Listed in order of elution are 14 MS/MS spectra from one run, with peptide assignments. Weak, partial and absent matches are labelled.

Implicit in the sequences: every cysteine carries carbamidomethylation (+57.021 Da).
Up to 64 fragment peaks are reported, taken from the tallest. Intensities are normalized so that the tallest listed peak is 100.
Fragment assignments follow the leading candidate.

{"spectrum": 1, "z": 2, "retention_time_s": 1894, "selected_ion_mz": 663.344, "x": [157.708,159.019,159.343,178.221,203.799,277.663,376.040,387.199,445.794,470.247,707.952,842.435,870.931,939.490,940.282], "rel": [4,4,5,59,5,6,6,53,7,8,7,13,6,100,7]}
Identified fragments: 842.435: y7; 939.490: y8; 470.247: y8 2+; 387.199: b3
Top candidate: SGK[+114.0429]PPLQNNEK
Confidence in the match: 60%

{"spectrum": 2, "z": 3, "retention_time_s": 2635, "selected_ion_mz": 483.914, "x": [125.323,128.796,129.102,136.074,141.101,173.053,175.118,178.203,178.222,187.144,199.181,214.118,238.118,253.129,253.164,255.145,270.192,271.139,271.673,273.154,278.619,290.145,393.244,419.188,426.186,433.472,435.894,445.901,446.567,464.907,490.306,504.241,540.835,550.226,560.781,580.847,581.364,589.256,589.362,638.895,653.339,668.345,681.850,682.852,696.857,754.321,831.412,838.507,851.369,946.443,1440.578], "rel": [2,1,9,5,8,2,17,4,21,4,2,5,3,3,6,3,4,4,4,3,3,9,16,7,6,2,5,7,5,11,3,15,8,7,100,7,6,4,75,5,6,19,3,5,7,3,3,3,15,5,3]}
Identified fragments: 175.118: y1; 290.145: y2; 419.188: y3; 550.226: y4; 754.321: y6; 851.369: y7; 426.186: y7 2+; 504.241: y8 2+; 560.781: y9 2+; 681.850: y10 2+
Top candidate: SK[+114.0429]LRPGFMEDR
Confidence in the match: 99%

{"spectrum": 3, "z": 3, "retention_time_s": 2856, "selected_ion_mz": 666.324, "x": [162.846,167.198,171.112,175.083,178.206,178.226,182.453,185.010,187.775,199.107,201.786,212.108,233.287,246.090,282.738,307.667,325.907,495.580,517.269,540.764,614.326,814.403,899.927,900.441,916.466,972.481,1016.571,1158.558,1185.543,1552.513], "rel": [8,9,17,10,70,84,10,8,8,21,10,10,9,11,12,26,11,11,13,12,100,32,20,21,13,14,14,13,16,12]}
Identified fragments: 517.269: y5; 614.326: y6; 307.667: y6 2+; 814.403: y8; 972.481: y10; 1158.558: y12; 899.927: y17 2+; 199.107: b2; 171.112: a2
Top candidate: TPPDSVK[+114.0429]DASAAEPAAAER
Confidence in the match: 90%

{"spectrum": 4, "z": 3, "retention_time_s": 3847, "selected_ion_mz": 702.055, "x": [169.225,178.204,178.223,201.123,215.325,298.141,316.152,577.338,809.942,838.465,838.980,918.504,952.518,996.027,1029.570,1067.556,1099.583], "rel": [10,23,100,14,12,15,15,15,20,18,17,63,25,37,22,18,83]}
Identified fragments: 1099.583: y9; 838.465: y15 2+; 952.518: y17 2+; 996.027: y18 2+; 201.123: b2; 316.152: b3; 298.141: b3-H2O
Top candidate: ISDLGLAVHVPEGQTIK[+114.0429]GR
Confidence in the match: 90%

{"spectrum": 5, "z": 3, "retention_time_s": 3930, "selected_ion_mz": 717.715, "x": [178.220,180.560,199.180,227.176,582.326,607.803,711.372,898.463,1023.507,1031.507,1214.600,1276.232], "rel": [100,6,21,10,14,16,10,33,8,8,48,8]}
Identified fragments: 1214.600: y10; 607.803: y10 2+; 898.463: y17 2+; 227.176: b2; 199.180: a2
Top candidate: LLEPGSLGGIPSPAK[+114.0429]SEEQK
Confidence in the match: 50%
Next best: LLEPGSLGGIPSPAKSEEQK[+114.0429] (confidence 10%)
Positional isomers that this scan does not fully resolve.

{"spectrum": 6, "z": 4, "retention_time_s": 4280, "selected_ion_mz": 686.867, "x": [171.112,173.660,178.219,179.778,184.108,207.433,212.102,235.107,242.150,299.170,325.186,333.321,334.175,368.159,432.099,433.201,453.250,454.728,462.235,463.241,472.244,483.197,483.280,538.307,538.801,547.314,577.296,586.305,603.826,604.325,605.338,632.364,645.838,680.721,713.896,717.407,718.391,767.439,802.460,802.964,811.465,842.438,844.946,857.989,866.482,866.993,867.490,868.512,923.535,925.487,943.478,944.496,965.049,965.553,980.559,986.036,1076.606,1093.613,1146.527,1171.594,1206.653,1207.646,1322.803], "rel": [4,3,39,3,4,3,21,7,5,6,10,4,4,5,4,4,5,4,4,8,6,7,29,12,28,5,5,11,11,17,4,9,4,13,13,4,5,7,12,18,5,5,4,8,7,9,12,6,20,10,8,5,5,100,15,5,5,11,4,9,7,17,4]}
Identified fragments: 242.150: y6 3+; 811.465: y7; 868.512: y8; 965.553: y9; 483.280: y9 2+; 1093.613: y10; 547.314: y10 2+; 632.364: y12 2+; 713.896: y13 2+; 844.946: y15 2+; 842.438: b6; 943.478: b7; 472.244: b7 2+; 1171.594: b9; 586.305: b9 2+; 1076.606: y10-NH3; 538.307: y10-H2O 2+; 538.801: y10-NH3 2+; 925.487: b7-H2O; 463.241: b7-H2O 2+; 577.296: b9-H2O 2+; 171.112: internal GI; 299.170: internal GIQ; 334.175: internal YGI; 368.159: internal FYG; 462.235: internal YGIQ
Top candidate: K[+114.0429]LKDDQTLDFYGIQPGSTVHVLR
Confidence in the match: 85%
Next best: KLK[+114.0429]DDQTLDFYGIQPGSTVHVLR (confidence 15%)
Positional isomers that this scan does not fully resolve.

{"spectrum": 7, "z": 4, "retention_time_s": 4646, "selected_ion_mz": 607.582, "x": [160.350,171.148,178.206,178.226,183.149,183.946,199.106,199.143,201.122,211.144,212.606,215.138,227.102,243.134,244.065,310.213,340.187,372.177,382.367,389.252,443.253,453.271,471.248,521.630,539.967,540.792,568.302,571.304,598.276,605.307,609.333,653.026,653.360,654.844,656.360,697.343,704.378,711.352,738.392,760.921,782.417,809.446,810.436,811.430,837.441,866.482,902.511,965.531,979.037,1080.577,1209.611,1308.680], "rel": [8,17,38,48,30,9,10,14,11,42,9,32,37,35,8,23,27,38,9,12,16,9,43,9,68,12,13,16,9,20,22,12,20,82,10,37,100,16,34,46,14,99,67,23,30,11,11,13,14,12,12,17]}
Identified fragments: 389.252: y2; 609.333: y4; 837.441: y6; 965.531: y7; 1080.577: y8; 540.792: y8 2+; 1209.611: y9; 605.307: y9 2+; 1308.680: y10; 654.844: y10 2+; 704.378: y11 2+; 760.921: y12 2+; 809.446: y13 2+; 539.967: y13 3+; 979.037: y16 2+; 653.026: y16 3+; 243.134: b2; 372.177: b3; 471.248: b4; 568.302: b5; 697.343: b6; 810.436: b7; 215.138: a2; 443.253: a4; 171.148: internal VV-CO; 183.149: internal LP-CO; 199.106: internal PE-CO; 199.143: internal VV; 211.144: internal LP; 227.102: internal PE; 310.213: internal PLV; 340.187: internal PEL; 453.271: internal ELPL; 653.360: y16 3+ isotope
Top candidate: IEEVPELPLVVEDKVEGYK[+114.0429]K
Confidence in the match: 95%

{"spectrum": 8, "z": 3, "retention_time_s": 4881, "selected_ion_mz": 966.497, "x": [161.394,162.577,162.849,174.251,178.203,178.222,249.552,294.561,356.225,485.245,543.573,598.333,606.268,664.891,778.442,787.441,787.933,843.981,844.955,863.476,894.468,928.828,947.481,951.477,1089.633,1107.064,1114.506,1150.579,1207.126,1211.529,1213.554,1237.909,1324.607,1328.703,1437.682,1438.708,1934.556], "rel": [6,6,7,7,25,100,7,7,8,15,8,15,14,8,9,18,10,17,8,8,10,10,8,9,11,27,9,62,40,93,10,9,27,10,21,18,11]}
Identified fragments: 1211.529: y11; 606.268: y11 2+; 1324.607: y12; 1437.682: y13; 1107.064: y20 2+; 1150.579: y21 2+; 1207.126: y22 2+; 485.245: b4; 598.333: b5; 787.441: b14 2+; 843.981: b15 2+; 778.442: b14-H2O 2+
Top candidate: GGQK[+114.0429]ISPDTVLHLILPESPGSHEESR
Confidence in the match: 60%

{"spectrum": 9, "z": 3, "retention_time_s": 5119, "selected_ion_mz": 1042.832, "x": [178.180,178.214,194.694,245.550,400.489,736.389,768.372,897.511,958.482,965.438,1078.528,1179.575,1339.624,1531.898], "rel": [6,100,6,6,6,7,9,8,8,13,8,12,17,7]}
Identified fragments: 965.438: y8; 1078.528: y9; 1179.575: y10; 1339.624: y11; 768.372: y13 2+; 897.511: b7
Top candidate: DIK[+114.0429]DLVVYENSSNPVCTLNDTAQFNR
Confidence in the match: 60%

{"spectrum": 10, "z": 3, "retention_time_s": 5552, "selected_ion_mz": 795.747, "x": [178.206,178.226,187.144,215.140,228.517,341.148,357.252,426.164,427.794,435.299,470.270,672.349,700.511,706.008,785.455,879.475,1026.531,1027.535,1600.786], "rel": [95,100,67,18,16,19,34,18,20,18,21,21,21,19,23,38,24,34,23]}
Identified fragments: 357.252: y3; 879.475: y7; 1600.786: y13; 215.140: b2; 785.455: b6; 187.144: a2; 341.148: internal PNE; 470.270: internal K[+114.0429]QV
Top candidate: TITK[+114.0429]QVPNESFFNFFNPLK
Confidence in the match: 90%

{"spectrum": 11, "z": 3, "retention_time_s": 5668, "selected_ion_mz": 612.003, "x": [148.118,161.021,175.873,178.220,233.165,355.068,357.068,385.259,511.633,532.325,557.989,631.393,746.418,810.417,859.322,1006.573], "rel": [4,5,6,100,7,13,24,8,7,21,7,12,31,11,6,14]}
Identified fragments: 385.259: y3; 532.325: y4; 631.393: y5; 746.418: y6; 1006.573: y8; 810.417: b6-H2O
Top candidate: EM[+15.9949]K[+114.0429]PVIFLDVFLPR
Confidence in the match: 90%

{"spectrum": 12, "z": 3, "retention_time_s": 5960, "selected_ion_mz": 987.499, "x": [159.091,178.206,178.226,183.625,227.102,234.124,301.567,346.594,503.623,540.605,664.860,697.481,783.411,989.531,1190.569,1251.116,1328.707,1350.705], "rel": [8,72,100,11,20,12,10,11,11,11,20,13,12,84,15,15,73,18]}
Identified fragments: 989.531: y8; 1328.707: y11; 664.860: y11 2+; 783.411: b6; 159.091: immonium W
Top candidate: LGWSPK[+114.0429]PGGDFGTAFPEIPVEFLQEK
Confidence in the match: 60%

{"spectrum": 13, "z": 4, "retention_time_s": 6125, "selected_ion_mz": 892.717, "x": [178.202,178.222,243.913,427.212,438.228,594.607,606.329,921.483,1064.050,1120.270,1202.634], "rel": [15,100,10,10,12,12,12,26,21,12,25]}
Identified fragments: 1202.634: y10; 921.483: y16 2+; 1064.050: y19 2+; 606.329: b10 2+
Top candidate: EAK[+114.0429]TQAILLEMVGDLPDADIKPPENVLFVCK
Confidence in the match: 60%

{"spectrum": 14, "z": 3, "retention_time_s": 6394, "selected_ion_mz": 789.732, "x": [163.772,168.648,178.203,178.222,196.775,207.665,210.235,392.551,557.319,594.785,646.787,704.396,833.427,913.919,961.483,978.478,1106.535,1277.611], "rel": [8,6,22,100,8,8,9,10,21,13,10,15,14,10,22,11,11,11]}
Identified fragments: 557.319: y4; 704.396: y5; 833.427: y6; 961.483: y7; 978.478: b8; 594.785: b10-H2O 2+
Top candidate: GPK[+114.0429]AFDTFLDSLQEFPWVR
Confidence in the match: 90%

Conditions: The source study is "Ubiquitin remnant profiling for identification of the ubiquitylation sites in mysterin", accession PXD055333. Organism(s): Homo sapiens. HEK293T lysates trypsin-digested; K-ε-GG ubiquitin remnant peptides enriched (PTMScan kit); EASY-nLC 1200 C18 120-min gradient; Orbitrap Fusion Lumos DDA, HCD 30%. Sample conditions: strain: HEK293T; material: cells; genotype: mysterin RING finger mutant (H4014N) overexpression; extract: K-ε-GG ubiquitin remnant peptide enrichment. The sample was digested using trypsin. The instrument was Orbitrap Fusion Lumos, and the fragmentation method was HCD.